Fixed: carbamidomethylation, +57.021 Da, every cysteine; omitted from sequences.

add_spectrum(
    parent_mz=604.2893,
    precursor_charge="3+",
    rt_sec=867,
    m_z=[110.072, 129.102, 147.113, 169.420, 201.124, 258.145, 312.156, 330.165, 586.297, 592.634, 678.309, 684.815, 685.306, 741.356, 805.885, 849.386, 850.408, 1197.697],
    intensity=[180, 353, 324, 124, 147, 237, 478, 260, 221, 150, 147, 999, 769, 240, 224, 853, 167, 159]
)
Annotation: 110.072 = H immonium | 129.102 = y1-H2O | 147.113 = y1 | 201.124 = b2 | 258.145 = y2-H2O | 312.156 = b3-H2O | 330.165 = b3 | 684.815 = y12++ | 741.356 = y13++ | 805.885 = y14++ | 849.386 = y15++
Proposed sequence: ISEIPNRDGHATDEEK
Confidence: 0.90
Chemical formula: C74H119N23O30
Calculated monoisotopic mass: 1809.8493 Da
Mass error: -1.8 ppm
Backbone bonds with an ion: 5 of 15
Protein match: Transforming acidic coiled-coil-containing protein 1 (Tacc1, Q6Y685)
Residues: 490-505
Taxon: Mus musculus
Observed mass: 1809.846 Da

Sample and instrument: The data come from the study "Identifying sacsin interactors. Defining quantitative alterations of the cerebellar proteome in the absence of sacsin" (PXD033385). Species in the dataset: Homo sapiens and Mus musculus. Sample details: strain: C57BL/6; material: cerebellum; genotype: Sacs knockout; extract: whole tissue lysate (8 M urea); method: Orbitrap Exploris 480. Protein cleavage by trypsin. Spectra were acquired by HCD fragmentation.